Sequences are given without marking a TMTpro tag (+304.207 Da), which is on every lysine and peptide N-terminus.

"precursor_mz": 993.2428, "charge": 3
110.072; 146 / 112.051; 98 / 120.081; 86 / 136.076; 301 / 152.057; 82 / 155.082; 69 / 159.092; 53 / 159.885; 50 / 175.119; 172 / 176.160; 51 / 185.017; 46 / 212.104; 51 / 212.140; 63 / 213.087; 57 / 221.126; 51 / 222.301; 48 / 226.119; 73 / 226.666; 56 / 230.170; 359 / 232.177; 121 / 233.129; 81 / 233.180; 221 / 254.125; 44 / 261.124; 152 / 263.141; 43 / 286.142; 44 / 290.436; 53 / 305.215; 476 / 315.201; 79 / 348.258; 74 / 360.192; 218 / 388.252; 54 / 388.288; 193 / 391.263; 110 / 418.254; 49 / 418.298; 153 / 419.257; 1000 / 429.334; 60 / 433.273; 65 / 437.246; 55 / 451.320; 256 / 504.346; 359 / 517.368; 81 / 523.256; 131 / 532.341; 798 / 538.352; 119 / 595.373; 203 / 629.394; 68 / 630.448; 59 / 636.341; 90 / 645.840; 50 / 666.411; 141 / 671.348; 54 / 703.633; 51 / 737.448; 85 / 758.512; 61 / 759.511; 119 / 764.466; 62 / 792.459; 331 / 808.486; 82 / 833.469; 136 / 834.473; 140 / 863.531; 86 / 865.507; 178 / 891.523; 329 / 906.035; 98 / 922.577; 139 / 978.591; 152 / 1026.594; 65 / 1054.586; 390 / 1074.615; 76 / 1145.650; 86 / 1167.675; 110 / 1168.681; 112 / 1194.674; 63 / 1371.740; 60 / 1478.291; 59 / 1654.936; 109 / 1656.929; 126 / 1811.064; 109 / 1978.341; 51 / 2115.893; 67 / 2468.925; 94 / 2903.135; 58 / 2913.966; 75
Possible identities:
* NLPYVYIPSKTDLGAAAGSK [near certain, 99%]
Mods: only the fixed ones
Molecular formula: C118[13C]21H224N26[15N]6O38
Theoretical neutral mass: 2976.7106 Da
Error: -1.4 ppm
Bonds covered: 16 of 19
Organism: Homo sapiens
Neutral mass: 2976.707 Da
Ion assignments:
mz,ion
451.320,y1
538.352,y2
595.373,y3
666.411,y4
737.448,y5
808.486,y6
865.507,y7
978.591,y8
1194.674,y10
1811.064,y13
906.035,y13²⁺
419.257,b1
532.341,b2
629.394,b3
792.459,b4
891.523,b5
1054.586,b6
1167.675,b7
391.263,a1
504.346,a2
764.466,a4
863.531,a5
1026.594,a6
233.129,PY-CO internal
261.124,PY internal
263.141,YV internal
286.142,DLG internal
360.192,PYV internal
523.256,PYVY internal
636.341,PYVYI internal
833.469,PSKTD internal
136.076,Y immonium
305.215,intact tag
834.473,PSKTD internal iso1
1168.681,b7 iso1

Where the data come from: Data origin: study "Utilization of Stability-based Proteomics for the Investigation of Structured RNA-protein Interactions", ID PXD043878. Material from Homo sapiens was analysed. Sample details: strain: LNCaP; material: nuclear lysate. Proteins were subjected to digestion with trypsin. Fragmentation was carried out by HCD, with Orbitrap Exploris 480 as the instrument.